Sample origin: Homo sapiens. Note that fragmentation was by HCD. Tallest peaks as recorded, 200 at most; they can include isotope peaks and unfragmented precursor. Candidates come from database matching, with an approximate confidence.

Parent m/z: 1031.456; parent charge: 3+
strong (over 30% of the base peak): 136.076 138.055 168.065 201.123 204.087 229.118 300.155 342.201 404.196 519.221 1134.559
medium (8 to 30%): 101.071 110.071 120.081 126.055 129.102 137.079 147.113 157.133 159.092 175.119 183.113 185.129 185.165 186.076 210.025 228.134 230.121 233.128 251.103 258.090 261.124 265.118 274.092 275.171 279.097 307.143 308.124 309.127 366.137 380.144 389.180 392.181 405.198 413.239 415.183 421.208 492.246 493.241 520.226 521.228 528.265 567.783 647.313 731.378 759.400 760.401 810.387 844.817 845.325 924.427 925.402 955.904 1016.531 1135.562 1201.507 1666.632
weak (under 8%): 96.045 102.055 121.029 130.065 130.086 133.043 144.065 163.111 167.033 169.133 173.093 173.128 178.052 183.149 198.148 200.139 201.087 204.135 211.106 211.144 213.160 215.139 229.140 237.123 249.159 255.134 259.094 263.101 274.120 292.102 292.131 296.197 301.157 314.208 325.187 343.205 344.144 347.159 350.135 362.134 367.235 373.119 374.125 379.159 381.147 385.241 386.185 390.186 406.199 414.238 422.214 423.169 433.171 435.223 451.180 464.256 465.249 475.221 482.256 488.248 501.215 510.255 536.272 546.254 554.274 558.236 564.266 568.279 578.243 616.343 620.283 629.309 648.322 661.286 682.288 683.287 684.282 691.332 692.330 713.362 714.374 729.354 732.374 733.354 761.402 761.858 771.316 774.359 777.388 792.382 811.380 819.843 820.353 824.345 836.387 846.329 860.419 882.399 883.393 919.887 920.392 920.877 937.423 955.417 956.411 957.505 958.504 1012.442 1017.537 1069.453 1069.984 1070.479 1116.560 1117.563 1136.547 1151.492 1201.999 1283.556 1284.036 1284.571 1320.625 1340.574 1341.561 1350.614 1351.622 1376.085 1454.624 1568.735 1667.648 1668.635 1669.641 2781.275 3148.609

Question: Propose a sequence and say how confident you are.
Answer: LDLADYTYDLAEEDDSEPLNYKDPC[Carbamidomethyl]K (prob. 0.99)

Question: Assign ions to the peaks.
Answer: E immonium at 102.055 | y1-18 at 129.102 | y1-17 at 130.086 | C(cam) immonium at 133.043 | Y immonium at 136.076 | Y immonium isotope at 137.079 | y1 at 147.113 | a2 at 201.123 | b2-18 at 211.106 | b2 at 229.118 | b2 isotope at 230.121 | int(DLA) at 300.155 | int(DLA) isotope at 301.157 | y2 at 307.143 | a3 at 314.208 | int(PLN) at 325.187 | b3 at 342.201 | b3 isotope at 343.205 | int(ADY) at 350.135 | int(DYT-18) at 362.134 | int(DPC[Carbamidomethyl]) at 373.119 | int(DYT) at 380.144 | int(DYT) isotope at 381.147 | a4 at 385.241 | y3-18 at 386.185 | int(YDL) at 392.181 | y3 at 404.196 | y3 isotope at 405.198 | y3 2nd isotope at 406.199 | b4 at 413.239 | int(DLAD) at 415.183 | int(ADYT) at 451.180 | int(PLNY) at 488.248 | y4-18 at 501.215 | b5-18 at 510.255 | y4 at 519.221 | y4 isotope at 520.226 | b5 at 528.265 | y9^2 at 567.783 | int(PLNYK) at 616.343 | y5-18 at 629.309 | y5 at 647.313 | y5 isotope at 648.322 | b6 at 691.332 | b6 isotope at 692.330 | b7-18 at 774.359 | b7 at 792.382 | y6 at 810.387 | y15^2 at 919.887 | y15^2 isotope at 920.392 | y7 at 924.427 | b8-18 at 937.423 | y16^2 at 955.417 | y18^2 at 1069.453 | b9 at 1070.479 | y9-18 at 1116.560 | y9-18 isotope at 1117.563 | y9 at 1134.559 | y9 isotope at 1135.562 | y20^2 at 1201.507 | y20^2 isotope at 1201.999 | y22^2 at 1340.574 | y11 at 1350.614 | y23^2 at 1376.085

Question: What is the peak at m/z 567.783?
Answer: m/z 567.783, ion y9^2, the last 9 residues (PLNYKDPCK), charge 2+.

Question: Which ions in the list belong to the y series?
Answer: y1, y2, y3, y4, y5, y6, y7, y9, y11, y15, y16, y18, y20, y22 and y23.

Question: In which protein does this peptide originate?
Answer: Bone morphogenetic protein 1 (BMP1, P13497), residues 23 to 48.